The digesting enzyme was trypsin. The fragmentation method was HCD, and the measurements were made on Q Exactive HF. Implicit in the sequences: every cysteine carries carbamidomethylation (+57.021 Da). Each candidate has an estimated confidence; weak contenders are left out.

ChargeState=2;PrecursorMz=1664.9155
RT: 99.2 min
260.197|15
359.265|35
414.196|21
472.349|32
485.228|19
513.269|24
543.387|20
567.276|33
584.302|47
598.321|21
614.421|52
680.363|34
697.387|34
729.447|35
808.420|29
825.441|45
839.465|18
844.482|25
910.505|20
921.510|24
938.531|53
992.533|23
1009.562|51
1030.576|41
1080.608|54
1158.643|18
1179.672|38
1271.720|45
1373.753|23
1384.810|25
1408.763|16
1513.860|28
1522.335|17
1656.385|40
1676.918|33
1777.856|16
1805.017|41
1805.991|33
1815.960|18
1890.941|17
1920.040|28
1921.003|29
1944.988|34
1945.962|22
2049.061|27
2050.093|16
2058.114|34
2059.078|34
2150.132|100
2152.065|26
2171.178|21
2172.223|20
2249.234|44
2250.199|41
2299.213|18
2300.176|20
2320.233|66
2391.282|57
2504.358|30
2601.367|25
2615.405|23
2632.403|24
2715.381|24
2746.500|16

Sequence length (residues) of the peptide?
Peptide length = 31 residues.

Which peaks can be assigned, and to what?
260.197 y2 +IK, 359.265 y3 +V, 472.349 y4 +I, 543.387 y5 +A, 614.421 y6 +A, 729.447 y7 +D, 844.482 y8 +D, 1030.576 y10 +SV, 1158.643 y11 +Q, 1271.720 y12 +L, 1384.810 y13 +I, 1513.860 y14 +E, 1676.918 y15 +Y, 1805.017 y16 +K, 1920.040 y17 +D, 2049.061 y18 +E, 2150.132 y19 +T, 2249.234 y20 +V, 2320.233 y21 +A, 2391.282 y22 +A, 2504.358 y23 +L, 2632.403 y24 +Q, 1408.763 y26^2 +AI, 1522.335 y28^2 +NL, 513.269 b5, 584.302 b6 +A, 697.387 b7 +I, 825.441 b8 +Q, 938.531 b9 +L, 1009.562 b10 +A, 1080.608 b11 +A, 1179.672 b12 +V, 1815.960 b17, 1944.988 b18 +E, 2058.114 b19 +I, 2171.178 b20 +L, 2299.213 b21 +Q, 2715.381 b25, 2615.405 y24-NH3, 567.276 b6-NH3, 680.363 b7-NH3, 808.420 b8-NH3, 921.510 b9-NH3, 992.533 b10-NH3, 1656.385 p-NH3^2, 414.196 internal ADNL

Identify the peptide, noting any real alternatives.
1. VADNLAIQLAAVTEDKYEILQSVDDAAIVIK (90%)

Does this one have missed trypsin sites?
Missed sites: 1, after K16.